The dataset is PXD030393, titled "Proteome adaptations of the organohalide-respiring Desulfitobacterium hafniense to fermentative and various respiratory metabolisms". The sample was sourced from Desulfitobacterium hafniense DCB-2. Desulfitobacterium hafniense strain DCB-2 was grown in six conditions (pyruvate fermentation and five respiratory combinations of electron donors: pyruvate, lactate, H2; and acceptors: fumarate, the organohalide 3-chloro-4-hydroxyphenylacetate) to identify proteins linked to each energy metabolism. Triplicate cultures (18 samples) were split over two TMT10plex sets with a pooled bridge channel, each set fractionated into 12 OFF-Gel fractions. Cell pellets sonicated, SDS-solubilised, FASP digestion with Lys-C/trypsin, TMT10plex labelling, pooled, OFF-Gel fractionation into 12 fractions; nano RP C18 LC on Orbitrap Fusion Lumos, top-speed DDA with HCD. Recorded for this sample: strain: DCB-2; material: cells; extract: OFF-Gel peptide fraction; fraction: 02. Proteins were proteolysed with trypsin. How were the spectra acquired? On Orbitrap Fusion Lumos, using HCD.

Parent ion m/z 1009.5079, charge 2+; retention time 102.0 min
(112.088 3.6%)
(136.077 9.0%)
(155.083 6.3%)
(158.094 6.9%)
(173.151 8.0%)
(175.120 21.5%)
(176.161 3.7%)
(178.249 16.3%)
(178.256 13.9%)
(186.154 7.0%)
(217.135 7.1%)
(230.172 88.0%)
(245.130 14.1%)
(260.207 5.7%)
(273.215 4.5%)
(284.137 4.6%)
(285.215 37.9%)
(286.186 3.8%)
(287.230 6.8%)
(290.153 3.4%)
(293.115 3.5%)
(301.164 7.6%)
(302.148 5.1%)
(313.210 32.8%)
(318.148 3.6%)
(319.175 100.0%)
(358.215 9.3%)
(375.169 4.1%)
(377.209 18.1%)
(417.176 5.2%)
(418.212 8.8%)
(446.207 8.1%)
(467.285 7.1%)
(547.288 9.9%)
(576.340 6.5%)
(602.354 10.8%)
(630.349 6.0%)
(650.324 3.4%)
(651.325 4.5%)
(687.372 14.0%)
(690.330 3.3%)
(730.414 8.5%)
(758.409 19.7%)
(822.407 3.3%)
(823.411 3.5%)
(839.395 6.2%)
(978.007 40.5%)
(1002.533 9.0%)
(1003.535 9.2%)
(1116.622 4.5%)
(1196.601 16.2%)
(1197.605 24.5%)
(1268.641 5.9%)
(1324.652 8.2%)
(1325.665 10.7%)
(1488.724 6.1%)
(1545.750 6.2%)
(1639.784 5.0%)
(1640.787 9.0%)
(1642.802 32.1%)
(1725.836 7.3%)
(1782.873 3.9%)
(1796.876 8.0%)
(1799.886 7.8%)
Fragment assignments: 112.088 [R-NH3 immonium], 136.077 [Y immonium], 158.094 [y1-NH3], 175.120 [y1], 230.172 [intact tag], 301.164 [y3-H2O], 302.148 [y3-NH3], 318.148 [int(PGY)], 319.175 [y3], 358.215 [int(PFI)], 375.169 [int(PGYG)], 377.209 [b1], 417.176 [y4-NH3], 446.207 [int(PGYGA)], 467.285 [b3-CH4SO], 547.288 [y5], 630.349 [b4-CH4SO], 650.324 [int(PFIYE)], 687.372 [b5-CH4SO], 758.409 [b6-CH4SO], 822.407 [b6], 823.411 [b6 M+1], 839.395 [y7], 1002.533 [b8-CH4SO], 1003.535 [b8-CH4SO M+1], 1196.601 [y10], 1324.652 [y12], 1325.665 [y12 M+1]
Best candidate: [TMT6plex]-M[Oxidation]PGYGAPFIYELDGSR
Probability: 0.80
Close rivals: [TMT6plex]-MP[Oxidation]GYGAPFIYELDGSR (confidence 0.05)
The doubt is over which residue is modified.
From protein: Glycine betaine methyltransferase (mtgB, Q24SP7)